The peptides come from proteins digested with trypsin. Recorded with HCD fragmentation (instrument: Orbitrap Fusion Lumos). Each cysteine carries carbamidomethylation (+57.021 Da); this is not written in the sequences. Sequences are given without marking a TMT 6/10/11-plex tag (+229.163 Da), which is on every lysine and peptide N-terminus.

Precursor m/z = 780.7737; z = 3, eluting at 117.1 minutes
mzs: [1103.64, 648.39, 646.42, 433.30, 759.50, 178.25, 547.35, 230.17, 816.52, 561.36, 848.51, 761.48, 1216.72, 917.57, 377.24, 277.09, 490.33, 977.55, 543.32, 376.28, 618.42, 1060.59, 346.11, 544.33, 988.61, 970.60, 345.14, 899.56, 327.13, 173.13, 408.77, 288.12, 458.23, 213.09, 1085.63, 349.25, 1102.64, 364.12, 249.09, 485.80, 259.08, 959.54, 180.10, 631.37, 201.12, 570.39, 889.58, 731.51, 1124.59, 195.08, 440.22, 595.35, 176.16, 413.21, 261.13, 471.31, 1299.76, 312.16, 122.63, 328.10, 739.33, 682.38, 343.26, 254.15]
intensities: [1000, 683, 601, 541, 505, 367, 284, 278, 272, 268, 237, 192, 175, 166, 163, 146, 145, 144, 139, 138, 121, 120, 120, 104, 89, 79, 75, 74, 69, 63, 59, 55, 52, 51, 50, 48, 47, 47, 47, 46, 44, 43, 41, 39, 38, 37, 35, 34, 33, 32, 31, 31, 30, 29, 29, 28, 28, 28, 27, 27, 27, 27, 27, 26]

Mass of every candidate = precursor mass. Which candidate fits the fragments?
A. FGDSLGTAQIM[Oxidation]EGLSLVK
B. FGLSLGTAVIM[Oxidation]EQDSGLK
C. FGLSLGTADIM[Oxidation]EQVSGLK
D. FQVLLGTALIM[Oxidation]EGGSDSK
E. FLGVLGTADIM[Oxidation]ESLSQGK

Answer E: FLGVLGTADIM[Oxidation]ESLSQGK. Matched fragment ions of the b and y series: 2 for A, 3 for B, 3 for C, 3 for D and 18 for E.

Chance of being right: 99%
Annotated peaks:
- 173.13: internal SL-CO
- 201.12: internal SL
- 230.17: tag ion
- 249.09: internal M[Oxidation]E-CO
- 259.08: internal M[Oxidation]E-H2O
- 261.13: internal IM[Oxidation]
- 277.09: internal M[Oxidation]E
- 288.12: internal TAD
- 345.14: internal GTAD
- 346.11: internal M[Oxidation]ES-H2O
- 349.25: a1
- 364.12: internal M[Oxidation]ES
- 376.28: y1
- 377.24: b1
- 433.30: y2
- 490.33: b2
- 544.33: y3-NH3
- 547.35: b3
- 561.36: y3
- 618.42: a4
- 631.37: y4-NH3
- 646.42: b4
- 648.39: y4
- 731.51: a5
- 759.50: b5
- 761.48: y5
- 816.52: b6
- 848.51: y6
- 889.58: a7
- 899.56: b7-H2O
- 917.57: b7
- 959.54: y7-H2O
- 970.60: b8-H2O
- 977.55: y7
- 988.61: b8
- 1060.59: y8-CH4SO
- 1085.63: b9-H2O
- 1103.64: b9
- 1124.59: y8
- 1216.72: b10
- 1299.76: b11-CH4SO